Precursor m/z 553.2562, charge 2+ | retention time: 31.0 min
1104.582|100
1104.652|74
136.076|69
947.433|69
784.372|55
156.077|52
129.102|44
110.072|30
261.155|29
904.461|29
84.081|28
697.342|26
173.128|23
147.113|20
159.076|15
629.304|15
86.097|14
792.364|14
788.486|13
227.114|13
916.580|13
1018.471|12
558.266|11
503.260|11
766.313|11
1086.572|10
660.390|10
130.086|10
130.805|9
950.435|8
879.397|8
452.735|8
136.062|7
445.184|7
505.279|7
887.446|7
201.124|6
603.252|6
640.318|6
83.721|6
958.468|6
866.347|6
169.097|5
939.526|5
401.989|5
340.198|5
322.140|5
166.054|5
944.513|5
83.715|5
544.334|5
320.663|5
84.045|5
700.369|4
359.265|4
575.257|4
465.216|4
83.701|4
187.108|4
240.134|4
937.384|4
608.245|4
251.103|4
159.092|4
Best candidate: SAYSGHYIAH
Match confidence: very high
Calculated monoisotopic mass: 1104.4989 Da; Precursor mass error: -0.9 ppm; Bond coverage: 9 of 9; Organism: Homo sapiens; Observed mass: 1104.498 Da
Fragment ions: 86.097: imm(L/I); 110.072: imm(H); 136.076: imm(Y); 156.077: y1; 159.076: b2; 227.114: y2; 251.103: int. YS; 320.663: y5^2; 322.140: b3; 340.198: y3; 445.184: int. YSGH; 465.216: y8-H2O^2; 503.260: y4; 575.257: a6; 603.252: b6; 640.318: y5; 697.342: y6; 766.313: b7; 784.372: y7; 879.397: b8; 947.433: y8; 950.435: b9; 1018.471: y9

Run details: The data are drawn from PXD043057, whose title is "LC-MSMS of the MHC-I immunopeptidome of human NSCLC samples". Sample organism: Homo sapiens. Sample conditions: material: lung tumor tissue; clinical group: non-small cell lung carcinoma; extract: MHC class I immunoprecipitation (W6/32), eluted peptides. Sample preparation did not include digestion with a protease. Acquisition instrument: orbitrap.